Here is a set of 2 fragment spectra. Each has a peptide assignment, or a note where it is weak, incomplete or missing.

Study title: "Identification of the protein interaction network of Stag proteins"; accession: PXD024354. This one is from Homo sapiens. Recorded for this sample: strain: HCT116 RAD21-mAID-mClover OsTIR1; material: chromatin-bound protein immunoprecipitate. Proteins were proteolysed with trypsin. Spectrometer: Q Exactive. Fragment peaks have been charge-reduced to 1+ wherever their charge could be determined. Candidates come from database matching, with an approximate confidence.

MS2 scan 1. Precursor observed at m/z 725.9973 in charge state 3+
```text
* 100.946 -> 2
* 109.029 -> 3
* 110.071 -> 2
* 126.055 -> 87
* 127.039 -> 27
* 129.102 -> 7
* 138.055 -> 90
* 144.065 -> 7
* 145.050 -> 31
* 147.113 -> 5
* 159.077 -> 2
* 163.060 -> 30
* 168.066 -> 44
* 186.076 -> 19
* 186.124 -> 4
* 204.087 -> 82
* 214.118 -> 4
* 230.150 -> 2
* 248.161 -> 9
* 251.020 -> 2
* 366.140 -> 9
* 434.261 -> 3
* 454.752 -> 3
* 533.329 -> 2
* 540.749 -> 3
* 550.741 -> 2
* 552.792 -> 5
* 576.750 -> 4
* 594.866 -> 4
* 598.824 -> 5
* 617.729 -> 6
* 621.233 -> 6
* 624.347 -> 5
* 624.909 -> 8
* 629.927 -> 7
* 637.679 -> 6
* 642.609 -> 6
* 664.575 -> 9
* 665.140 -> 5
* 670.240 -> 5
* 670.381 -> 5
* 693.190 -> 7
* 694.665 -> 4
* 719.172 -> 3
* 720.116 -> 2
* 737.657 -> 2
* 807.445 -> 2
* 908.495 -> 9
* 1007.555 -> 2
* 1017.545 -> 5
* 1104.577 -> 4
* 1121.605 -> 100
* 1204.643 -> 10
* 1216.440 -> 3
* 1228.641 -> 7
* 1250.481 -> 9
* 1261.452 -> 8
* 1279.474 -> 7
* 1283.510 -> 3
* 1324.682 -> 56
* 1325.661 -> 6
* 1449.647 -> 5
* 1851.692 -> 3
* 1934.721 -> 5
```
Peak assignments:
* 147.11 = y_1 +K
* 248.16 = y_2 +T
* 434.26 = y_4 +SV
* 533.33 = y_5 +V
* 670.38 = y_6 +H
* 807.45 = y_7 +H
* 908.50 = y_8 +T
* 454.75 = y_8^2
* 1007.56 = y_9 +V
* 214.12 = b_2 +NV
* 129.10 = y_1-H2O
* 230.15 = y_2-H2O
* 186.12 = a_2
* 138.06 = ox HexNAc fragment
* 144.07 = ox HexNAc fragment
* 168.07 = ox HexNAc-2H2O
* 186.08 = ox HexNAc-H2O
* 204.09 = ox HexNAc
* 366.14 = ox HexHexNAc
* 1121.61 = Y0
* 1324.68 = Y1
* 110.07 = immonium H
Potential peptides:
1. N[Glycan:HexNAc2Hex4]VTHHVSVTK: probable
PTMs: an N-glycan of composition HexNAc2Hex4 on N1 | Bond coverage: 8 of 9 | Organism: Homo sapiens

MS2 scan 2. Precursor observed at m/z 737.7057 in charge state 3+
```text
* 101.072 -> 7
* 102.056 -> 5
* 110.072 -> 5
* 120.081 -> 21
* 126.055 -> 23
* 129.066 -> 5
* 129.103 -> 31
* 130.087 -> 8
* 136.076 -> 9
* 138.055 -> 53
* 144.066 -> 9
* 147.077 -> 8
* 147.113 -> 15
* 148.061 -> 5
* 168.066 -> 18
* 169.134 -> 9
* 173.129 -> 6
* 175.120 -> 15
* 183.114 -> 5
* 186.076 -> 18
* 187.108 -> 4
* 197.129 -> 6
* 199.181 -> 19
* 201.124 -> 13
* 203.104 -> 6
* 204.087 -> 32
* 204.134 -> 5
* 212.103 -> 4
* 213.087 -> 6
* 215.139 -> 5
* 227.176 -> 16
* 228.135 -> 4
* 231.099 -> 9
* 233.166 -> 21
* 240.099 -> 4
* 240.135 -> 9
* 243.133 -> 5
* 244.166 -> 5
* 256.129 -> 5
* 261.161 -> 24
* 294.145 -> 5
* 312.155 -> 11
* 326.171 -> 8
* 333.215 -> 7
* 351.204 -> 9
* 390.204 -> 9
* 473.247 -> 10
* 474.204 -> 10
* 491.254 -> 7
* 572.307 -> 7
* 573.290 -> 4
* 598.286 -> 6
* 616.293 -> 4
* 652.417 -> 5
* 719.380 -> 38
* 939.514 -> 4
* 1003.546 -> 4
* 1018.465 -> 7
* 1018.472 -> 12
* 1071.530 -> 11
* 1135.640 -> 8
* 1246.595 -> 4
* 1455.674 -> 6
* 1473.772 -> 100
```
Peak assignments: nothing assigned
Potential peptides: unidentified